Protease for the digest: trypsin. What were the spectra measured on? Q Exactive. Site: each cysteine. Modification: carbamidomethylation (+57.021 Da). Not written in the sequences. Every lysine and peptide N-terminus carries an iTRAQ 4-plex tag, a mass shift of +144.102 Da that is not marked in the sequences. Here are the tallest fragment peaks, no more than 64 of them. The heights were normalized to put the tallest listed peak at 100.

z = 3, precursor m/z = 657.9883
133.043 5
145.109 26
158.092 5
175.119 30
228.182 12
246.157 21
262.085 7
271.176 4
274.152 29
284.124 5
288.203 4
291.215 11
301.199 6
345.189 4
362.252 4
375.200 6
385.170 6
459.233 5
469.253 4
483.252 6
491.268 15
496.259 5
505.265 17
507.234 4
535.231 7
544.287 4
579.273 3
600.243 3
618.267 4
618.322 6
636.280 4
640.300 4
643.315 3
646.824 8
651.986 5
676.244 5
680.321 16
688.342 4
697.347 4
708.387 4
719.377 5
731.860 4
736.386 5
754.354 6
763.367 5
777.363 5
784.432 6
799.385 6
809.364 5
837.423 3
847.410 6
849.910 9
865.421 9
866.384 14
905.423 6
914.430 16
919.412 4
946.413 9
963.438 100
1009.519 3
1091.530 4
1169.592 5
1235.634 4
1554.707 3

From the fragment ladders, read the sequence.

Precursor m/z 657.9883 at 3+ works out to 1970.943 Da neutral mass.

y series (read from the C-terminus; start 19.018, water plus a proton):
y1 175.119: +156.101 = R
y2 288.203: +113.084 = L/I
y4 579.273: +291.070 = a gap consistent with C(+57.02) + M
y5 680.321: +101.048 = T
y6 809.364: +129.043 = E
y7 866.384: +57.020 = G
y8 963.438: +97.054 = P
y9 1235.634: +272.196 = K(+144.10)
From the last y ion to the intact peptide (MH+): 736.32 = an unassigned stretch

Series: b; read from: N-terminus; start: a proton (1.007):
b1 274.152: +273.145 = E with the terminal +144.10
b2 375.200: +101.048 = T
b3 535.231: +160.031 = C(+57.02)
b4 636.280: +101.049 = T
b6 1009.519: +373.239 = a gap consistent with K(+144.10) + T

Between the cleavages of b 636.280 and y 1235.634, by the precursor mass: 101.04 = T

That gives ETCTTKPGET(291.070 Da)LR; these steps do not settle the rest. Read L as L or I.

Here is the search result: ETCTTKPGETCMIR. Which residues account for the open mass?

291.070 Da is C(cam)M, whose residues add up to 291.071.
Whole peptide: calculated 1970.947 Da, measured 1970.943.

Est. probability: 0.99
What each peak is: [(133.043, "Imm-C(cam)"), (145.109, "whole tag"), (158.092, "y1-NH3"), (175.119, "y1"), (246.157, "a1"), (262.085, "internal TC"), (271.176, "y2-NH3"), (274.152, "b1"), (284.124, "internal PGE"), (288.203, "y2"), (375.200, "b2"), (385.170, "internal PGET"), (496.259, "b6-H2O^2+"), (505.265, "b6^2+"), (507.234, "a3"), (535.231, "b3"), (579.273, "y4"), (618.267, "b4-H2O"), (618.322, "y9^2+"), (636.280, "b4"), (646.824, "b9^2+"), (651.986, "precursor-H2O^3+"), (676.244, "internal PGETCM"), (680.321, "y5"), (688.342, "b10-H2O^2+"), (697.347, "b10^2+"), (777.363, "b11^2+"), (799.385, "y12^2+"), (809.364, "y6"), (849.910, "y13^2+"), (866.384, "y7"), (946.413, "y8-NH3"), (963.438, "y8"), (1009.519, "b6"), (1235.634, "y9")]